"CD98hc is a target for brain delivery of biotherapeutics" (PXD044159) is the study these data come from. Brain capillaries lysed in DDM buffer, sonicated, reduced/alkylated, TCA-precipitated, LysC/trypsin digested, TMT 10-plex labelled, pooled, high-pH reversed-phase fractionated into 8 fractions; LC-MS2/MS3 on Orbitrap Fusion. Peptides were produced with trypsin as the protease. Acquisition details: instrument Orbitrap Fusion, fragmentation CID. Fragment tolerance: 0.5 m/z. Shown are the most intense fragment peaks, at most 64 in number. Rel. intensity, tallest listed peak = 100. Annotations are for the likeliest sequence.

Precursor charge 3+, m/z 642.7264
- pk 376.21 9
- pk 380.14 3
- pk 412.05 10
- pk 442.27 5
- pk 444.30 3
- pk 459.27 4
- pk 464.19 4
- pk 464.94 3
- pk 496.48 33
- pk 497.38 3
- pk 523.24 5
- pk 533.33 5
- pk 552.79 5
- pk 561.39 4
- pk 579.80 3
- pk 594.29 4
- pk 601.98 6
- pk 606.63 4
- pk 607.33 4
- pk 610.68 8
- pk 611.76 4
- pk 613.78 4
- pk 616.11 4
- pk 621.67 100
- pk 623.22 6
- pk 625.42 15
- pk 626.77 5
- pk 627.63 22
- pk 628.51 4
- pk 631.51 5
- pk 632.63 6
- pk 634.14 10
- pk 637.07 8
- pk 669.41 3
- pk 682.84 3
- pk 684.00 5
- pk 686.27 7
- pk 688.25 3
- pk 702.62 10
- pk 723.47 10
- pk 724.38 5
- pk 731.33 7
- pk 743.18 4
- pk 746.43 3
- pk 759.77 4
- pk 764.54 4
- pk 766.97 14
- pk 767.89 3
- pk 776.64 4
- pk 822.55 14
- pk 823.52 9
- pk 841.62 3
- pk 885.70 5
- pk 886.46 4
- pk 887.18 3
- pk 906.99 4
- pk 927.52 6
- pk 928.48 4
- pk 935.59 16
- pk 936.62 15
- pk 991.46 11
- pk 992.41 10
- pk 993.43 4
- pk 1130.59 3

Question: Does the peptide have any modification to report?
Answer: Yes, record a TMT 6/10/11-plex tag on the N-terminus, oxidation on M12 and a TMT 6/10/11-plex tag on K13.

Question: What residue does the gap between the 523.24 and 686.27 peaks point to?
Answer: It works out to 163.03, which fits tyrosine (Y) (residue mass 163.06).

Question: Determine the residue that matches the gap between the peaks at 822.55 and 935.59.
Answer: The separation is 113.04, consistent with leucine or isoleucine (L/I) at residue mass 113.08.

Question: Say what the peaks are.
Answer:
y1: 376.21
y2: 523.24
y3: 686.27
y6: 991.46
y6++: 496.48
b2: 442.27
b5: 723.47
b6: 822.55
b7: 935.59
b11++: 702.62
b12-H2O++: 766.97
b6++ or y4++: 412.05
b5 13C: 724.38

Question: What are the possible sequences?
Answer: (+229.16)-VLPALVIPAHYM(+15.99)K(+229.16)
Probability: 99%

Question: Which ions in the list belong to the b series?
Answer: b2, b5, b6, b7 and b11.

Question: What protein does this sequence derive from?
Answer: Protein FAM171A1 (FAM171A1, Q5VUB5), residues 577 to 589.

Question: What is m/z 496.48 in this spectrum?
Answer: Peak at m/z 496.48, assigned y6++: the last 6 residues (PAHYMK), charge 2+.